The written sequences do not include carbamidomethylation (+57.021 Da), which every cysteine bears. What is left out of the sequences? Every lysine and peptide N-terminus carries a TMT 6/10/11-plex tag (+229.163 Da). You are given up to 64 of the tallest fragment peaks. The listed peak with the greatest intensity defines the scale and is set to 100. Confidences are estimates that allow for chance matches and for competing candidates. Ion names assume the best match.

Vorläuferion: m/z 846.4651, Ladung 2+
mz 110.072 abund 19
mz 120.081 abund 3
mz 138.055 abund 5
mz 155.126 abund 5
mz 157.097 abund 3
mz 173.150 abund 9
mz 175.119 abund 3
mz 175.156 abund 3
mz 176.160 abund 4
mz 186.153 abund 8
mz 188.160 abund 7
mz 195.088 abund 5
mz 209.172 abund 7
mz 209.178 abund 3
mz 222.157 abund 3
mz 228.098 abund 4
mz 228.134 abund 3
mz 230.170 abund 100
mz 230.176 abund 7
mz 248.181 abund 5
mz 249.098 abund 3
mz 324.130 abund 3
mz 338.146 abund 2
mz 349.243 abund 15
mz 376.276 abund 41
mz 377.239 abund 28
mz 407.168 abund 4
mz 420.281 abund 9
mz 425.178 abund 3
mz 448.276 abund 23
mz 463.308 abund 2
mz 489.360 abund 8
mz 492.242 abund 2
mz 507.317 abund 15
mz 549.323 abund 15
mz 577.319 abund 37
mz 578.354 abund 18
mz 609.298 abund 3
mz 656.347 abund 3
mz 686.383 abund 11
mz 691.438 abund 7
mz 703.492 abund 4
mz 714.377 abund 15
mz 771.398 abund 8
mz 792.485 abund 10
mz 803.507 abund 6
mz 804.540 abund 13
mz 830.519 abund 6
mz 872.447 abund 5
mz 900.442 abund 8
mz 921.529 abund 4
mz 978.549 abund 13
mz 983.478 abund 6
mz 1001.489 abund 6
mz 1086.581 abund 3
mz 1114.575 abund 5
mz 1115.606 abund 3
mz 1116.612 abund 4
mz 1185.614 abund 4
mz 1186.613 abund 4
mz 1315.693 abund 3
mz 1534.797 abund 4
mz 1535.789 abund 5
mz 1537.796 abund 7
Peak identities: y(1) +K = 376.276, y(2) +M = 507.317, y(3) +A = 578.354, y(4) +L = 691.438, y(5) +T = 792.485, y(6) +E = 921.529, y(7) +G = 978.549, y(8) +H = 1115.606, y(10) +AE = 1315.693, b(1) +F = 377.239, b(2) +A = 448.276, b(3) +E = 577.319, b(4) +H = 714.377, b(5) +G = 771.398, b(6) +E = 900.442, b(7) +T = 1001.489, b(8) +L = 1114.575, b(9) +A = 1185.614, b(7)-H2O = 983.478, b(7)-H2O++ = 492.242, a(1) = 349.243, a(2) = 420.281, a(3) = 549.323, a(4) = 686.383, a(6) = 872.447, a(8) = 1086.581, int(HG) = 195.088, int(EHG) = 324.130, int(AEH) = 338.146, int(HGET) = 425.178, imm H = 110.072, imm F = 120.081, tag ion = 230.170, y(8) M+1 = 1116.612, b(9) M+1 = 1186.613
Likeliest peptide: FAEHGETLAMK - 0.99
Formula: C70[13C]8H124N16[15N]2O21S
Theoretical neutral mass: 1690.9118 Da
Mass error: +2.3 ppm
Share of listed intensity explained: 75%
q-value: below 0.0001
Order taken from the database: none

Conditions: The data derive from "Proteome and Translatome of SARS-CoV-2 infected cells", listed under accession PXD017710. Species: Homo sapiens. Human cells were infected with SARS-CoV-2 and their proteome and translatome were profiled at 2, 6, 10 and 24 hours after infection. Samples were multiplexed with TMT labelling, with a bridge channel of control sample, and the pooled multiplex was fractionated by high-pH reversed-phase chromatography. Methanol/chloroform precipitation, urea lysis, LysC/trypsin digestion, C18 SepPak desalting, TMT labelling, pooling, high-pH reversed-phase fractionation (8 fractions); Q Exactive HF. Recorded for this sample: run type: fraction series; material: cells; fraction: 4. The protein sample was treated with trypsin for digestion. Spectra from Q Exactive HF, fragmentation method HCD.